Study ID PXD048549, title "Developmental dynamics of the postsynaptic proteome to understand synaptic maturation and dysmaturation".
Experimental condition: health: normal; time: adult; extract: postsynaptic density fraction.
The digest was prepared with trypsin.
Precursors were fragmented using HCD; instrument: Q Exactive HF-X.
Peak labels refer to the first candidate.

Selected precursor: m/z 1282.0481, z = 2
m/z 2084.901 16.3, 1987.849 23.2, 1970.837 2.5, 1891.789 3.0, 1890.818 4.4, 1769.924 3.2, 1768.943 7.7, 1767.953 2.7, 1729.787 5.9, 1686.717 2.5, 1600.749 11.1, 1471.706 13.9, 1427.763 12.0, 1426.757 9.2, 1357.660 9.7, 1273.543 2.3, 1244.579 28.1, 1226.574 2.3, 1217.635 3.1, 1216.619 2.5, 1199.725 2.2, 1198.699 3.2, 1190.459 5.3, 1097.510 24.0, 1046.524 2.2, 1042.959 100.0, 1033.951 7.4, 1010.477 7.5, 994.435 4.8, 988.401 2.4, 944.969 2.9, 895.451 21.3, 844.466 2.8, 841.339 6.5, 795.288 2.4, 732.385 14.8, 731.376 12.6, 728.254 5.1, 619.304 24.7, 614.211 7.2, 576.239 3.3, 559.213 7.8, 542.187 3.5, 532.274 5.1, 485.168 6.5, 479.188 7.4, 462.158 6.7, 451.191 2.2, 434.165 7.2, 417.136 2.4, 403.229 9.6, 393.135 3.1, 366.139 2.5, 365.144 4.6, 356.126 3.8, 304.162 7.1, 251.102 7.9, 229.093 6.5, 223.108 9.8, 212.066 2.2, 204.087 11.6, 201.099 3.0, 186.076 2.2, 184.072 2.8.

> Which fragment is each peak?
201.10 → int NN-28
223.11 → a2
229.09 → int NN
251.10 → b2
304.16 → y2
356.13 → int PPC[Carboxymethyl]
365.14 → b3
403.23 → y3
451.19 → a4
462.16 → b4-17
479.19 → b4
485.17 → int PPC[Carboxymethyl]E
532.27 → y4
559.21 → b5-17
576.24 → b5
614.21 → int PPC[Carboxymethyl]EE
619.30 → y5
728.25 → int PPC[Carboxymethyl]EEN
732.39 → y6
895.45 → y7
994.44 → y16^2
1010.48 → y8
1033.95 → y17-18^2
1042.96 → y17^2
1097.51 → y9
1226.57 → y10-18
1244.58 → y10
1273.54 → precursor-17^2
1357.66 → y11
1471.71 → y12
1600.75 → y13
1729.79 → y14
1890.82 → y15
1970.84 → y16-17
1987.85 → y16
2084.90 → y17

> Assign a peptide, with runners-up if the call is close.
  SYNNPPC[Carboxymethyl]EENLFSDYISEVER (0.99)